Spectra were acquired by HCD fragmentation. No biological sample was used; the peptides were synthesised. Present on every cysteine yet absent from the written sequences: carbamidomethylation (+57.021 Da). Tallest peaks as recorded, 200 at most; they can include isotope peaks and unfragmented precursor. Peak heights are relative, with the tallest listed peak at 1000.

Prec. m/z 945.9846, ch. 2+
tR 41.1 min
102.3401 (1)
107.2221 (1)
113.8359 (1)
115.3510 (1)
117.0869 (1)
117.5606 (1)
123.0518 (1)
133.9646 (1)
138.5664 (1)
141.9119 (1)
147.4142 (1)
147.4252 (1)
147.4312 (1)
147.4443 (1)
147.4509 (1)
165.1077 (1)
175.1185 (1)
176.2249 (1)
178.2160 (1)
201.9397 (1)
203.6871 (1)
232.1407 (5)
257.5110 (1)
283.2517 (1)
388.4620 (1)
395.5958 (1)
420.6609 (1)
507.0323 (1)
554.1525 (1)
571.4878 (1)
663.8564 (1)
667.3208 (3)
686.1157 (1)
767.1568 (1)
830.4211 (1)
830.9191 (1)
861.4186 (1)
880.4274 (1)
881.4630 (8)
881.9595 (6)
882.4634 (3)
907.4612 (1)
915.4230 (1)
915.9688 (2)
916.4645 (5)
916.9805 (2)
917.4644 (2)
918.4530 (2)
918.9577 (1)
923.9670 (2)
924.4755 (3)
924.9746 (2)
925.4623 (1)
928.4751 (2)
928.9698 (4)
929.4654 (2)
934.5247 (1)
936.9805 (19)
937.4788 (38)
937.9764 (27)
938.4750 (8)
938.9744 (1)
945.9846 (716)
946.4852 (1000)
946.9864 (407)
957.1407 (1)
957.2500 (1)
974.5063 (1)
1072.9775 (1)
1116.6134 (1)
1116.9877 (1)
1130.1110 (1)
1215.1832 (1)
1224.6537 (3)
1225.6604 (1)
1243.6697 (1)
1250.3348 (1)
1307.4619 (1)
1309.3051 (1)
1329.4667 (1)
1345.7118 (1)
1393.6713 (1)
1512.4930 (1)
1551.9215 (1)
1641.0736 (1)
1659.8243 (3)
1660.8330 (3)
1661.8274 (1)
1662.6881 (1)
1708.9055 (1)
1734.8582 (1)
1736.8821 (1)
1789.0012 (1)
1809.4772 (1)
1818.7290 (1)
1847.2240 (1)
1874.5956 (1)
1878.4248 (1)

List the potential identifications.
EAFYRHLLNVTWEGR (0.99)

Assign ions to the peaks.
- 175.1185: y1
- 232.1407: y2
- 663.8564: b11-H2O++
- 667.3208: b5
- 830.4211: b13++
- 830.9191: b13++ iso1
- 861.4186: y7
- 881.4630: y14++
- 881.9595: y14++ iso1
- 882.4634: y14++ iso2
- 936.9805: p-H2O++
- 937.4788: p-NH3++
- 937.9764: p-NH3++ iso1
- 938.4750: p-NH3++ iso2
- 938.9744: p-NH3++ iso3
- 945.9846: p++
- 946.4852: p++ iso1
- 946.9864: p++ iso2
- 974.5063: y8
- 1224.6537: y10
- 1225.6604: y10 iso1
- 1243.6697: b10
- 1659.8243: b13
- 1660.8330: b13 iso1
- 1661.8274: b13 iso2